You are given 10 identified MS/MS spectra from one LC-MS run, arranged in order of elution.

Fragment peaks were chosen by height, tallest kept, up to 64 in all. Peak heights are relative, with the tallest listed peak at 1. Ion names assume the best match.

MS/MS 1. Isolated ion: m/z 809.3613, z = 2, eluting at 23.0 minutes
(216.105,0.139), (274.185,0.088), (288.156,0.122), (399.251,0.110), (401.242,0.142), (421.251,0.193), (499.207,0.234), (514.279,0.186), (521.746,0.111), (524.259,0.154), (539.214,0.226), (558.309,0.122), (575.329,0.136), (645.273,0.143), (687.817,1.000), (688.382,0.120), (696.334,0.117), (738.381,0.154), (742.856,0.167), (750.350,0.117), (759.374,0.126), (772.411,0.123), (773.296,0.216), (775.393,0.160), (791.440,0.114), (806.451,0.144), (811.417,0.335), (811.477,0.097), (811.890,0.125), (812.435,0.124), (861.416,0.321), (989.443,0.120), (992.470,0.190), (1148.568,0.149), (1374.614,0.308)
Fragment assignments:
| m/z | ion |
|---|---|
| 274.185 | y2 |
| 421.251 | y3 |
| 558.309 | y4 |
| 861.416 | y7 |
| 1374.614 | y12 |
| 687.817 | y12²⁺ |
| 499.207 | b5 |
First choice: NEPSAEESESHFVR
Conf.: fairly high, 90%

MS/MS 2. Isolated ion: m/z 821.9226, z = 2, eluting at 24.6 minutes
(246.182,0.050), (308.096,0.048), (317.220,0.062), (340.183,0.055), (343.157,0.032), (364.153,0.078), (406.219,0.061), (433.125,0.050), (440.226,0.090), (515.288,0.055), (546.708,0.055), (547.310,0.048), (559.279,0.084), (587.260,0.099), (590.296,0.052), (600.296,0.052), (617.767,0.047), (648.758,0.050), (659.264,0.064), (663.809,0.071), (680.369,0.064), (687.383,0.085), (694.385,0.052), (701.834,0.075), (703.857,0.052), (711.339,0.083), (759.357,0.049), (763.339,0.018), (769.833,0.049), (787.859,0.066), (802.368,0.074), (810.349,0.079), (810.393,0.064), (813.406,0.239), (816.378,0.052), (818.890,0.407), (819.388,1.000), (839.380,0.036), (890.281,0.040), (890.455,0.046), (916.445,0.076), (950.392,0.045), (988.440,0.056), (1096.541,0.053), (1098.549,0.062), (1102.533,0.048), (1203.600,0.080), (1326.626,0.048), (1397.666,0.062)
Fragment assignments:
| m/z | ion |
|---|---|
| 246.182 | y2 |
| 317.220 | y3 |
| 547.310 | y5 |
| 440.226 | b4 |
| 1096.541 | b10 |
| 1326.626 | b12 |
| 1397.666 | b13 |
| 590.296 | b11-H2O²⁺ |
| 813.406 | parent-NH3²⁺ |
First choice: RPADNSINVETEAVK
Conf.: fairly high, 90%

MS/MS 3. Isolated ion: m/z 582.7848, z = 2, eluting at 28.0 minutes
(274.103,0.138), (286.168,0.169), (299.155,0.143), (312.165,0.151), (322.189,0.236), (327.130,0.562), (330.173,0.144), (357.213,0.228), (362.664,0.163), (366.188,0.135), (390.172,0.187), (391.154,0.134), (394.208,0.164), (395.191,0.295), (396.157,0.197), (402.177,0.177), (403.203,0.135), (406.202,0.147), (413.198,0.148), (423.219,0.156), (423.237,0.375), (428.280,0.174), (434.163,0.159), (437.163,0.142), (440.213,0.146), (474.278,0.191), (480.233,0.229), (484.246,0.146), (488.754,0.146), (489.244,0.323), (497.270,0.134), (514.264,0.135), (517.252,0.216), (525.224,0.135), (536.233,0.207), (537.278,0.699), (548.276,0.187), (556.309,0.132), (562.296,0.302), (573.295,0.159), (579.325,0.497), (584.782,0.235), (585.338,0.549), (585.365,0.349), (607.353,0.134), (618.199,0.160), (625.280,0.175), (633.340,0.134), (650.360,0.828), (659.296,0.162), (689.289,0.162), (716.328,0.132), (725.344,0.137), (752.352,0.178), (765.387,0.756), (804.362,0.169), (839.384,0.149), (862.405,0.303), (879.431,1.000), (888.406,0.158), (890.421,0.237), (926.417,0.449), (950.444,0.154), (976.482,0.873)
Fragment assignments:
| m/z | ion |
|---|---|
| 322.189 | y2 |
| 423.237 | y3 |
| 537.278 | y4 |
| 650.360 | y5 |
| 765.387 | y6 |
| 879.431 | y7 |
| 440.213 | y7²⁺ |
| 976.482 | y8 |
| 488.754 | y8²⁺ |
| 406.202 | y3-NH3 |
| 633.340 | y5-NH3 |
| 862.405 | y7-NH3 |
| 480.233 | y8-NH3²⁺ |
| 327.130 | internal PND |
First choice: STPNDINTFR
Conf.: high, 99%

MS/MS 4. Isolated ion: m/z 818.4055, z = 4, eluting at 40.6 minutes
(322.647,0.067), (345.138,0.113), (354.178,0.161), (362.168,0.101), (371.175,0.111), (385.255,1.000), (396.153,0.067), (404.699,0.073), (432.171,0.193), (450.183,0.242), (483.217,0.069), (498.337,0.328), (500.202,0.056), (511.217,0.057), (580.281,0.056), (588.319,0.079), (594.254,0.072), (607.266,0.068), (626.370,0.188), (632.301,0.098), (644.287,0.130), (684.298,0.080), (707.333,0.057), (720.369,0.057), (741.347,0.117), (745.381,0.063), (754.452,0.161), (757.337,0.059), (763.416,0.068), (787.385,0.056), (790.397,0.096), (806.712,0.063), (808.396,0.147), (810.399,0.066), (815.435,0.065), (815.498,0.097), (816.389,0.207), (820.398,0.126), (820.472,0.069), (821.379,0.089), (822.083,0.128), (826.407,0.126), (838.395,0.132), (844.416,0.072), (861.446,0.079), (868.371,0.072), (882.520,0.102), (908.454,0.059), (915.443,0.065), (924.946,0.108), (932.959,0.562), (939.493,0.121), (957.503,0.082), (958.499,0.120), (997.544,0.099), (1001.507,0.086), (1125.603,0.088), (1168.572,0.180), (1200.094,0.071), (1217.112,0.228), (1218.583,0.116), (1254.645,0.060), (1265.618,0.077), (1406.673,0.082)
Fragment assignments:
| m/z | ion |
|---|---|
| 385.255 | y3 |
| 498.337 | y4 |
| 754.452 | y6 |
| 882.520 | y7 |
| 997.544 | y8 |
| 1125.603 | y9 |
| 1254.645 | y10 |
| 820.398 | y13²⁺ |
| 932.959 | y15²⁺ |
| 1168.572 | y20²⁺ |
| 1217.112 | y21²⁺ |
| 1265.618 | y22²⁺ |
| 450.183 | b5 |
| 644.287 | b7 |
| 741.347 | b8 |
| 838.395 | b9 |
| 1406.673 | b15 |
| 345.138 | b4-H2O |
| 432.171 | b5-H2O |
| 810.399 | a9 |
| 354.178 | internal PQQ |
| 483.217 | internal PQQE |
First choice: STSSSPPPPPPSSSLPQQEQEQDQQQLPLR
Conf.: fairly high, 90%

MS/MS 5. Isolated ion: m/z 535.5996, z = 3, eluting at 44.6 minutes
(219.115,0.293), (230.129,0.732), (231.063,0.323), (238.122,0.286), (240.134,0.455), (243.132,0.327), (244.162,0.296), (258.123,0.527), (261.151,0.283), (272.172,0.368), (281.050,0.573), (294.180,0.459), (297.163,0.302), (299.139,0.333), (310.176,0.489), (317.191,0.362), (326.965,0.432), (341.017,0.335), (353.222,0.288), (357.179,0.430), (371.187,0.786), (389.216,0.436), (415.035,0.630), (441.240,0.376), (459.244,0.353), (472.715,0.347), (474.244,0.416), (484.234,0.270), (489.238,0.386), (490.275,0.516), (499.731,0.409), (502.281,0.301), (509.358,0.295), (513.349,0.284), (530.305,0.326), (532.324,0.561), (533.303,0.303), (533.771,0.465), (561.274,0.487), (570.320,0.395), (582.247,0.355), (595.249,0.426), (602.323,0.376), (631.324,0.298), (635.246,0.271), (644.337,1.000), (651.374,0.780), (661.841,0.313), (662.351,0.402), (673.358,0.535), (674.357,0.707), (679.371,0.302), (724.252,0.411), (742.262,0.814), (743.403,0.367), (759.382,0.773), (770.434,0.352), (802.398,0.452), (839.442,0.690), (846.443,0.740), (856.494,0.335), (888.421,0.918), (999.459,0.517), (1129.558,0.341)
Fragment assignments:
| m/z | ion |
|---|---|
| 294.180 | y2 |
| 502.281 | y4 |
| 631.324 | y5 |
| 759.382 | y6 |
| 888.421 | y7 |
| 1129.558 | y9 |
| 258.123 | b2 |
| 243.132 | y4-NH3²⁺ |
| 371.187 | y6-H2O²⁺ |
| 999.459 | y8-NH3 |
| 499.731 | y8-H2O²⁺ |
| 230.129 | a2 |
| 389.216 | internal FLQ |
First choice: AWAFLQEQEHAFK
Conf.: high, 99%

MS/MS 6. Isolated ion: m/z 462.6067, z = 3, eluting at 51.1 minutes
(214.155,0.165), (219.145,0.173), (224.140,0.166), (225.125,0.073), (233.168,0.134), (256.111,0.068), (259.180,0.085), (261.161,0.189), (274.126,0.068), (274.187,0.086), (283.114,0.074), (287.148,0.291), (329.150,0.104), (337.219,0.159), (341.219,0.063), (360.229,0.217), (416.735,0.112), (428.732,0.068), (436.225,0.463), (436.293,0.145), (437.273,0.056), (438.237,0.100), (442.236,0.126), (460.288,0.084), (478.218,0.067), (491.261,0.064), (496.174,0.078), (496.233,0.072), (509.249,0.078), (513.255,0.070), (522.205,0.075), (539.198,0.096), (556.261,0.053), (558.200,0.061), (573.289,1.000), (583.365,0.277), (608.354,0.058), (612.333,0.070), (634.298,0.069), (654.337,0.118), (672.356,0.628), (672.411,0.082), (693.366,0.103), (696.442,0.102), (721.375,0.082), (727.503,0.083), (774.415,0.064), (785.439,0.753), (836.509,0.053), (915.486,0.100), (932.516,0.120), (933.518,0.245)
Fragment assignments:
| m/z | ion |
|---|---|
| 436.225 | y3 |
| 573.289 | y4 |
| 287.148 | y4²⁺ |
| 672.356 | y5 |
| 785.439 | y6 |
| 932.516 | y7 |
| 556.261 | y4-NH3 |
| 915.486 | y7-NH3 |
| 224.140 | b2-H2O |
| 225.125 | b2-NH3 |
| 337.219 | b3-H2O |
| 436.293 | b4-H2O |
| 437.273 | b4-NH3 |
| 583.365 | b5-H2O |
| 696.442 | b6-H2O |
| 214.155 | a2 |
| 261.161 | internal FL |
| 360.229 | internal IVF |
First choice: QLIVFLVHNFR
Conf.: high, 99%

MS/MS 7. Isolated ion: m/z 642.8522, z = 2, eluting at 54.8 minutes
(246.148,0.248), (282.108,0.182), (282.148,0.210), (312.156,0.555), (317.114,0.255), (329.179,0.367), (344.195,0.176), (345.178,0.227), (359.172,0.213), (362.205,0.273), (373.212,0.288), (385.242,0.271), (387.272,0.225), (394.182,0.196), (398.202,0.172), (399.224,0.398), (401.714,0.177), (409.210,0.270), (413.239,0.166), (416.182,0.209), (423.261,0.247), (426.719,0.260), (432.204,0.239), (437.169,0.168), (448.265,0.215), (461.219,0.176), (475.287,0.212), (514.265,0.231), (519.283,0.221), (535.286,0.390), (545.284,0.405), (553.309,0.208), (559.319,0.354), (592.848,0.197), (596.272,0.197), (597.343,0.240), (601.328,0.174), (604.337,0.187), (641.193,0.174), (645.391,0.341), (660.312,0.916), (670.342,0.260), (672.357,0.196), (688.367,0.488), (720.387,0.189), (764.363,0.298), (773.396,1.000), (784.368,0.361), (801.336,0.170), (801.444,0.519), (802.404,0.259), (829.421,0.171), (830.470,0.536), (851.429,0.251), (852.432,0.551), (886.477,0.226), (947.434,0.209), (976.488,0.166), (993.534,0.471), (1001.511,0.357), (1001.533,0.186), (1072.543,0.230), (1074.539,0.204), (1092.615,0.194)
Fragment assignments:
| m/z | ion |
|---|---|
| 432.204 | y3 |
| 545.284 | y4 |
| 660.312 | y5 |
| 773.396 | y6 |
| 886.477 | y7 |
| 1001.511 | y8 |
| 1072.543 | y9 |
| 399.224 | b4 |
| 413.239 | internal LADI |
First choice: VLADIIDLPC(cam)R
Conf.: high, 99%

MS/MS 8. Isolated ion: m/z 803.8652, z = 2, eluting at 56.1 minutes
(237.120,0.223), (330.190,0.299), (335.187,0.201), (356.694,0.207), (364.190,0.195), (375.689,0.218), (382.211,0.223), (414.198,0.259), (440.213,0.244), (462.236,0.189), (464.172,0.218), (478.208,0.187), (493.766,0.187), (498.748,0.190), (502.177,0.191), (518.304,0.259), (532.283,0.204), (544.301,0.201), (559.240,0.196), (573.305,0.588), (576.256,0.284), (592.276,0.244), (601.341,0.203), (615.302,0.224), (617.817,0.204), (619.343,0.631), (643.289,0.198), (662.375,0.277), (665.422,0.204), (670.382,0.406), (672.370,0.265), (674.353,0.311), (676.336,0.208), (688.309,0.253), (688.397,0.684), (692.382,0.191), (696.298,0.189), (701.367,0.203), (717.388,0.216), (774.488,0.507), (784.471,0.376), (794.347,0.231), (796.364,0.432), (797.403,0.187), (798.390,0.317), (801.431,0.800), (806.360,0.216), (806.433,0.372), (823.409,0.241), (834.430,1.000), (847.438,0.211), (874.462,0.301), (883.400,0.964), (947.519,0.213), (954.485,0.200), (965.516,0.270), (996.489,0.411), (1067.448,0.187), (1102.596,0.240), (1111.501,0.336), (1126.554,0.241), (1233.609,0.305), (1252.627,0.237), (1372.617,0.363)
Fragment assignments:
| m/z | ion |
|---|---|
| 592.276 | y5 |
| 796.364 | y7 |
| 883.400 | y8 |
| 996.489 | y9 |
| 498.748 | y9²⁺ |
| 1111.501 | y10 |
| 1372.617 | y13 |
| 478.208 | b5-H2O |
First choice: FSGGFDISGFGEMQK
Conf.: fairly high, 90%

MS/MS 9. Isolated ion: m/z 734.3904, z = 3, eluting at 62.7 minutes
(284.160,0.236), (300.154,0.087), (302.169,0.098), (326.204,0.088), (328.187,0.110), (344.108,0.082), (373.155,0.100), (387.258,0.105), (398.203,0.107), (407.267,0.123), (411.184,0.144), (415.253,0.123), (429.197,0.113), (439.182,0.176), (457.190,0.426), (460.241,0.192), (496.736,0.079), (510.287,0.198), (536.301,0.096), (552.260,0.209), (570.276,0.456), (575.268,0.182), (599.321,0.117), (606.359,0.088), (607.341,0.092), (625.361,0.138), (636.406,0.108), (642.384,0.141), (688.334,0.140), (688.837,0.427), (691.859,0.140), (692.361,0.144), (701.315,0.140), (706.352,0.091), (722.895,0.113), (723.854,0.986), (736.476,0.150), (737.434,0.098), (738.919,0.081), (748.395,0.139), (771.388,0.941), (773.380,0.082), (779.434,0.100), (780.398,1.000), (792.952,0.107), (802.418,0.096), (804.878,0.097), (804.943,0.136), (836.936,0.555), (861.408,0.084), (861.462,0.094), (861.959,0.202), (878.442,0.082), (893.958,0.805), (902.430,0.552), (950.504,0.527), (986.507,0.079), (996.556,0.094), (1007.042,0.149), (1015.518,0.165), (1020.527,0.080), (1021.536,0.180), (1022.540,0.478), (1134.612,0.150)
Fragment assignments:
| m/z | ion |
|---|---|
| 688.334 | y12²⁺ |
| 723.854 | y13²⁺ |
| 780.398 | y14²⁺ |
| 836.936 | y15²⁺ |
| 893.958 | y16²⁺ |
| 950.504 | y17²⁺ |
| 1007.042 | y18²⁺ |
| 302.169 | b3 |
| 415.253 | b4 |
| 642.384 | b6 |
| 460.241 | y3-H2O |
| 748.395 | y14-CH4SO²⁺ |
| 771.388 | y14-H2O²⁺ |
| 804.943 | y15-CH4SO²⁺ |
| 861.959 | y16-CH4SO²⁺ |
| 284.160 | b3-H2O |
| 625.361 | b6-NH3 |
| 387.258 | a4 |
| 328.187 | internal DLV |
First choice: STLLNLLAGDLVPTEGEM(ox)RR
Conf.: fairly high, 90%

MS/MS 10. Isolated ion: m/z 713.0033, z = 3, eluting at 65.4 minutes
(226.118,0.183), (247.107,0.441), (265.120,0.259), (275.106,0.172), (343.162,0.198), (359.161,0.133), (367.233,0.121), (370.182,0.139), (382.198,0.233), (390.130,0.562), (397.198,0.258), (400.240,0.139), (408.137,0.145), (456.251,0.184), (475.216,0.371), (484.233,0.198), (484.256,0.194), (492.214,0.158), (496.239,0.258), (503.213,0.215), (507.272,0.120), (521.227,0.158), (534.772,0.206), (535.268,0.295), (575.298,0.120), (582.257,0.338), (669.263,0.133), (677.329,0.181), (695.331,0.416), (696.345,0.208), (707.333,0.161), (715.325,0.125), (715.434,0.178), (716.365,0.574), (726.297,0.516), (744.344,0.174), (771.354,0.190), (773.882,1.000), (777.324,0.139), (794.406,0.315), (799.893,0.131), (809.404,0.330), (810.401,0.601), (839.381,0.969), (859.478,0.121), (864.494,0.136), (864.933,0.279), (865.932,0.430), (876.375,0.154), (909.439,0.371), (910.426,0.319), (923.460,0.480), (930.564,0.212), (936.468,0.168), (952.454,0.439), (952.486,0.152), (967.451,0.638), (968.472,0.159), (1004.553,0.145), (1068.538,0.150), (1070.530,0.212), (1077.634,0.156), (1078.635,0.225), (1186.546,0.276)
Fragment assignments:
| m/z | ion |
|---|---|
| 496.239 | y4 |
| 726.297 | y6 |
| 839.381 | y7 |
| 952.454 | y8 |
| 582.257 | b5 |
| 695.331 | b6 |
| 794.406 | b7 |
| 909.439 | b8 |
| 677.329 | b6-H2O |
| 707.333 | parent-NH3³⁺ |
First choice: HLDSEIVDFEILDDDFSK
Conf.: fairly high, 90%

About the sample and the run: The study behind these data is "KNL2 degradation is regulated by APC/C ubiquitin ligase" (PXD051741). The analysed material came from Arabidopsis thaliana. The sample: extract: IgG bead affinity purification, in-gel tryptic digest. Enzyme used for proteolysis: trypsin. What were the spectra measured on? maXis.